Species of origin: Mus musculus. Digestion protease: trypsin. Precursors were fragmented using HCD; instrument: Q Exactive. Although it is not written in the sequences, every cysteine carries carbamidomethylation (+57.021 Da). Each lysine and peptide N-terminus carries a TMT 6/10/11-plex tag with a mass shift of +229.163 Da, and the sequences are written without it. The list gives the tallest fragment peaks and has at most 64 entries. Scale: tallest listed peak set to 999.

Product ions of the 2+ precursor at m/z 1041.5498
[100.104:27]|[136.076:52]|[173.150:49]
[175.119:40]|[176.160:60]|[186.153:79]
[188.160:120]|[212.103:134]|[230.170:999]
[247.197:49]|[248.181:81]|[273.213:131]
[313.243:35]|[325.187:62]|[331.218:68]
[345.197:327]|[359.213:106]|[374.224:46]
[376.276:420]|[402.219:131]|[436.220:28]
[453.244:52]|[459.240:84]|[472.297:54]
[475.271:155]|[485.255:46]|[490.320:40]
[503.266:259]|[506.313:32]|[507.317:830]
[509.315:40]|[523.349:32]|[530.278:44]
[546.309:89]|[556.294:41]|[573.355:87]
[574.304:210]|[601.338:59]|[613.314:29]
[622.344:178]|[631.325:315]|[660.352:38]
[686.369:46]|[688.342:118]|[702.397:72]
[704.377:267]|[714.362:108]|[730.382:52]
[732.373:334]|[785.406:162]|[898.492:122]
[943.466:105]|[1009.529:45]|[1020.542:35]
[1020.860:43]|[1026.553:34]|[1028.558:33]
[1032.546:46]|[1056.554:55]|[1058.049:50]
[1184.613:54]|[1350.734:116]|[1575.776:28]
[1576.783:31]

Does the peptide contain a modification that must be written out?
Nope.

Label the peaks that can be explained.
376.276  y(1)+
507.317  y(2)+
622.344  y(3)+
785.406  y(4)+
898.492  y(5)+
1026.553  y(6)+
1350.734  y(9)+
345.197  b(1)+
402.219  b(2)+
503.266  b(3)+
574.304  b(4)+
631.325  b(5)+
732.373  b(6)+
943.466  b(8)+
1056.554  b(9)+
1184.613  b(10)+
1575.776  b(13)+
1009.529  y(6)-NH3+
485.255  b(3)-H2O+
556.294  b(4)-H2O+
613.314  b(5)-H2O+
714.362  b(6)-H2O+
374.224  a(2)+
475.271  a(3)+
546.309  a(4)+
704.377  a(6)+
1028.558  a(9)+
1032.546  parent-H2O++
212.103  internal PN
325.187  internal PNL
453.244  internal PNLQ
136.076  immonium Y
230.170  intact tag
1576.783  b(13)+ isotope

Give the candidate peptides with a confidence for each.
DGTAGTPNLQLYDMK
Reliability: 99%